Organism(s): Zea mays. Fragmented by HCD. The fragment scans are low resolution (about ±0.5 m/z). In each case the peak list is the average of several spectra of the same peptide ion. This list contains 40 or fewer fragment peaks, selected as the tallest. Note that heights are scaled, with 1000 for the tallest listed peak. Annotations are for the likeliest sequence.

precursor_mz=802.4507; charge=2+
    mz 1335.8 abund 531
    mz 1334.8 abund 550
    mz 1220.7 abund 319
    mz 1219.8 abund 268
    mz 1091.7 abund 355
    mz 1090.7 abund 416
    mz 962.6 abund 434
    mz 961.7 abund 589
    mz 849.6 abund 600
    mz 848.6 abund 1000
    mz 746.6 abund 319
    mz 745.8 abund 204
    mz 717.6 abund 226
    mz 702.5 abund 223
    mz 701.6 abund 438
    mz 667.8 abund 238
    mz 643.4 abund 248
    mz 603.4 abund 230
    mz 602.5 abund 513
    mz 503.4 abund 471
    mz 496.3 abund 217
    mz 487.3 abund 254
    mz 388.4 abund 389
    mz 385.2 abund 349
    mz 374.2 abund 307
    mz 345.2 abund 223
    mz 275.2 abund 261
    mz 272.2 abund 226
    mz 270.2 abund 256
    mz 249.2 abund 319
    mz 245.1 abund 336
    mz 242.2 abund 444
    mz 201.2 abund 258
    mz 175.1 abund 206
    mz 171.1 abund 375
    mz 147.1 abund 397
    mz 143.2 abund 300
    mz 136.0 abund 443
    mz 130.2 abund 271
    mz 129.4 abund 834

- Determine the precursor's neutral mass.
  1602.887 Da [(m/z − 1.00728) × 2].

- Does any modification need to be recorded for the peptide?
  Negative.

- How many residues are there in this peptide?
  14 residues in total.

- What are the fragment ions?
  130.2 (y1-NH3+); 143.2 (a2+); 147.1 (y1+); 171.1 (b2+); 242.2 (a3+); 270.2 (b3+); 275.2 (y2+); 385.2 (b4+); 388.4 (y3+); 496.3 (b5-H2O+); 503.4 (y4+); 602.5 (y5+); 603.4 (y5+ M+1); 643.4 (b6+); 667.8 (y11++); 701.6 (y6+); 702.5 (y6+ M+1); 717.6 (y12++); 745.8 (y13++); 848.6 (y7+); 849.6 (y7+ M+1); 961.7 (y8+); 962.6 (y8+ M+1); 1090.7 (y9+); 1091.7 (y9+ M+1); 1219.8 (y10+); 1334.8 (y11+); 1335.8 (y11+ M+1)

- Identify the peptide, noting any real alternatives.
  IGVDEEIFVVDLKK (prob. 0.99)

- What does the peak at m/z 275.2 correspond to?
  The identity of the m/z 275.2 peak is y2+: the last 2 residues (KK), charge 1+.

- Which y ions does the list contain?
  y1, y2, y3, y4, y5, y6, y7, y8, y9, y10, y11, y12 and y13.